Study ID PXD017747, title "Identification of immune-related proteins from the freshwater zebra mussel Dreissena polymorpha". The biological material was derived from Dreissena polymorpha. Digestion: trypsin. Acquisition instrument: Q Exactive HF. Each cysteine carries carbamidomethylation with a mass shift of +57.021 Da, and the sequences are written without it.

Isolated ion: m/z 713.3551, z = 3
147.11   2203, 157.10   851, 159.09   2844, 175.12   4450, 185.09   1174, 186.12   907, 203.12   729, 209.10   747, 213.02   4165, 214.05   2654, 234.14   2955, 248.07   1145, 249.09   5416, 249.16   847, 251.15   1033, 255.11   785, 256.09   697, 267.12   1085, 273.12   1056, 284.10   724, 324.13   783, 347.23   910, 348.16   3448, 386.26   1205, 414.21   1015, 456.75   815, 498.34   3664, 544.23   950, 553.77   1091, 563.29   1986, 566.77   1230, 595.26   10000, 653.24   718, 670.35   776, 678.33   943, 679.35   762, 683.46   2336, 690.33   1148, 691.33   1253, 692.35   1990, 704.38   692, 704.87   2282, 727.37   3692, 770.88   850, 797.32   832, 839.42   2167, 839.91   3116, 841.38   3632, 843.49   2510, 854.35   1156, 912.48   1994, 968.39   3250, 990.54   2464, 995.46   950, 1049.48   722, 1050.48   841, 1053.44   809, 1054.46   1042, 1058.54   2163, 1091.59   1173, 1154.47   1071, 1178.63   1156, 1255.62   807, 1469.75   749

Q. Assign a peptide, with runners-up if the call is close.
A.
1. TM(ox)VIHADVDDLGKGGHELSK, 99%

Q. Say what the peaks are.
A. 147.11 = y1 | 185.09 = b2-CH4SO | 234.14 = y2 | 249.09 = b2 | 324.13 = internal HAD | 347.23 = y3 | 348.16 = b3 | 456.75 = y9(2+) | 670.35 = y6 | 727.37 = y7 | 770.88 = y15(2+) | 839.42 = y16(2+) | 839.91 = y16(2+) 13C | 912.48 = y9 | 1255.62 = y12 | 1469.75 = y14
Another precursor seems to contribute: CSSTFCGKPLLR [z=2] - 175.12 = y1 | 248.07 = b2 | 498.34 = y4 | 683.46 = y6 | 843.49 = y7 | 1178.63 = y10